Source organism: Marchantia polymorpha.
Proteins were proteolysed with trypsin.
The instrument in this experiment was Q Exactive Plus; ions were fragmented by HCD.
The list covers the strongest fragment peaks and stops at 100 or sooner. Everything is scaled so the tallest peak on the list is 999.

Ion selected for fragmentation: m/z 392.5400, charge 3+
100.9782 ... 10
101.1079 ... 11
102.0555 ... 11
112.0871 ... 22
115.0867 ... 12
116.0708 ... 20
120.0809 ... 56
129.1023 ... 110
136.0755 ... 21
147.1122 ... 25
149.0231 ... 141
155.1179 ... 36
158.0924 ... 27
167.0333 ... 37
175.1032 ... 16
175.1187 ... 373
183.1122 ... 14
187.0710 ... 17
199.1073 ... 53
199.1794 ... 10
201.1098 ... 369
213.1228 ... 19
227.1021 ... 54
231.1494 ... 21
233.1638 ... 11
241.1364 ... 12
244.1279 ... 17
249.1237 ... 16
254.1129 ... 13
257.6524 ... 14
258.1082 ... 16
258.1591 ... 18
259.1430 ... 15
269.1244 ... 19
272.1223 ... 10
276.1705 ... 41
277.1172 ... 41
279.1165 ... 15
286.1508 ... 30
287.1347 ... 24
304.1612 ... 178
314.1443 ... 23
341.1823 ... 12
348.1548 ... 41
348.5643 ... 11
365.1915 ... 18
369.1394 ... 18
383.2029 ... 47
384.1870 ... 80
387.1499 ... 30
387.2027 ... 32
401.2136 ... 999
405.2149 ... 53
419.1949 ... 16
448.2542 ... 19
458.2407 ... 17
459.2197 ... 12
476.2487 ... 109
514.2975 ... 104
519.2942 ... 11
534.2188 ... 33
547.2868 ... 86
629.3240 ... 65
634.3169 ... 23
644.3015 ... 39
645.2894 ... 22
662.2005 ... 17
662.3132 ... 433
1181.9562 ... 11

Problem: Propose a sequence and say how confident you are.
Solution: {"KFEAADLPER": "99%"}

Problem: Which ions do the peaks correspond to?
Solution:
175.1187 → y1 +R
304.1612 → y2 +E
401.2136 → y3 +P
201.1098 → y3^2
514.2975 → y4 +L
257.6524 → y4^2
629.3240 → y5 +D
276.1705 → b2 +KF
405.2149 → b3 +E
476.2487 → b4 +A
547.2868 → b5 +A
662.3132 → b6 +D
158.0924 → y1-17
286.1508 → y2-18
287.1347 → y2-17
383.2029 → y3-18
384.1870 → y3-17
258.1591 → b2-18
259.1430 → b2-17
387.2027 → b3-18
458.2407 → b4-18
459.2197 → b4-17
644.3015 → b6-18
645.2894 → b6-17
101.1079 → a1
448.2542 → a4
519.2942 → a5
634.3169 → a6
187.0710 → int(AD)
199.1073 → int(PE-28)
227.1021 → int(PE)
249.1237 → int(FE-28)
254.1129 → int(EAA-18)
258.1082 → int(AAD)
272.1223 → int(EAA)
277.1172 → int(FE)
348.1548 → int(FEA)
387.1499 → int(EAAD)
419.1949 → int(FEAA)
102.0555 → E immonium
112.0871 → R-17 immonium
120.0809 → F immonium

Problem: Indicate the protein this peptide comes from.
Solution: Pyruvate kinase (AXG93_3833s1110, A0A176VLF3), residues 236 to 245.

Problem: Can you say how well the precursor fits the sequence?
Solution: The m/z calculates to 392.5400, so the error is -0.1 ppm.

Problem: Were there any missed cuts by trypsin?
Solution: 1, namely after K1.